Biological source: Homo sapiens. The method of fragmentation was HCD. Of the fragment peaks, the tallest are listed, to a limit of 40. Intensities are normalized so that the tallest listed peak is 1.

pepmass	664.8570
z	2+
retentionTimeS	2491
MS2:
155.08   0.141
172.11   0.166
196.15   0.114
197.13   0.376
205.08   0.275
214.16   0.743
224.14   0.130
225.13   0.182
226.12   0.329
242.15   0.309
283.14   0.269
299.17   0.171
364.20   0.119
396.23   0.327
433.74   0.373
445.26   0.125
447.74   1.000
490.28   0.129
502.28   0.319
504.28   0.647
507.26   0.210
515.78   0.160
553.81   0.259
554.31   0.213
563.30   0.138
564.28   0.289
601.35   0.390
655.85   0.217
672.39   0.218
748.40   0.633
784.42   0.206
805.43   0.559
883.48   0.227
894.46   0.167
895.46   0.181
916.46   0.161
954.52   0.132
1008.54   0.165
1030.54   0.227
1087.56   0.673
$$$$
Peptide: QLGPQGPPHLVAD
P(correct): 99%
Other contenders: n/a
Intensity explained: 76%
Protein match: Gastrin (GAST, P01350)
Species: Homo sapiens
Precursor neutral mass: 1327.699 Da
Residues whose order the peaks leave open: Q1-L2, P7-V11, A12-D13
Annotation:
m/z 155.08: int GP
m/z 205.08: y(2)
m/z 214.16: a(2)
m/z 224.14: b(2)-H2O
m/z 225.13: b(2)-NH3
m/z 226.12: int PQ
m/z 242.15: b(2)
m/z 283.14: int GPQ
m/z 299.17: b(3)
m/z 396.23: b(4)
m/z 445.26: int PPHL
m/z 447.74: b(9)-H2O 2+
m/z 504.28: b(10)-H2O 2+
m/z 507.26: b(5)-NH3
m/z 515.78: y(10) 2+
m/z 553.81: b(11)-H2O 2+
m/z 554.31: b(11)-NH3 2+
m/z 563.30: b(6)-H2O
m/z 564.28: b(6)-NH3
m/z 655.85: precursor-H2O 2+
m/z 748.40: y(7)
m/z 805.43: y(8)
m/z 894.46: b(9)-H2O
m/z 895.46: b(9)-NH3
m/z 916.46: y(9)-NH3
m/z 1008.54: b(10)-NH3
m/z 1030.54: y(10)
m/z 1087.56: y(11)